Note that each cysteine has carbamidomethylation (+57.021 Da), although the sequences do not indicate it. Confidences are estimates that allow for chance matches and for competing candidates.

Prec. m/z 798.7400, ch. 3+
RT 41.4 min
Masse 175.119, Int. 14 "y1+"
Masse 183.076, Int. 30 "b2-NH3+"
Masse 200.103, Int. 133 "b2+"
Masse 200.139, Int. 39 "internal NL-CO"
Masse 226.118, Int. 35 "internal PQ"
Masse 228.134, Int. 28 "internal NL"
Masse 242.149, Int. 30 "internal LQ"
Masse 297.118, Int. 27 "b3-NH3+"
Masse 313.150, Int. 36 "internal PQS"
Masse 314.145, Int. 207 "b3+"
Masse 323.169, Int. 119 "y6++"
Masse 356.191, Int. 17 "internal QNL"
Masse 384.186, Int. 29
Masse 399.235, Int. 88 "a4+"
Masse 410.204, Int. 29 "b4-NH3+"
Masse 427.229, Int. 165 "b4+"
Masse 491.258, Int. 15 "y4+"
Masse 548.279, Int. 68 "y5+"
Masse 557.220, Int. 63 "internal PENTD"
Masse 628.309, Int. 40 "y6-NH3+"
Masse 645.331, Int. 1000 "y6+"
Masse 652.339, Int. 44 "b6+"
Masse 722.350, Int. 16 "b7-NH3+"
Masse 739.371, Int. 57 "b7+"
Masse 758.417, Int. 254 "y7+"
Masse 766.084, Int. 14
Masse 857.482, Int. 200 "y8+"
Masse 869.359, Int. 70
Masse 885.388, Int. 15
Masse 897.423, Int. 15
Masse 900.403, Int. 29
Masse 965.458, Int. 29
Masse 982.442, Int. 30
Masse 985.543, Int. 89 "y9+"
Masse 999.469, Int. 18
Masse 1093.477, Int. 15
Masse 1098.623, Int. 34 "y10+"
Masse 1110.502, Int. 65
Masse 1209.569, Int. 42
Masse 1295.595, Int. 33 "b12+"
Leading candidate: AQNLPQSPENTDLQVIPGSQTR via the M+1 peak (fairly confident, 90%)
Modified residues: none | Matched intensity: 89% | Bonds covered: 13 of 21 | Source protein: Metal transporter CNNM3 (CNNM3, Q8NE01) | Species: Homo sapiens | Observed mass: 2393.198 Da (M+1 peak) | Order taken from the database: A1-Q2, P5-Q6, P8-D12, S19-T21

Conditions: Sample from Homo sapiens. Proteins were proteolysed with trypsin. Fragmented by HCD.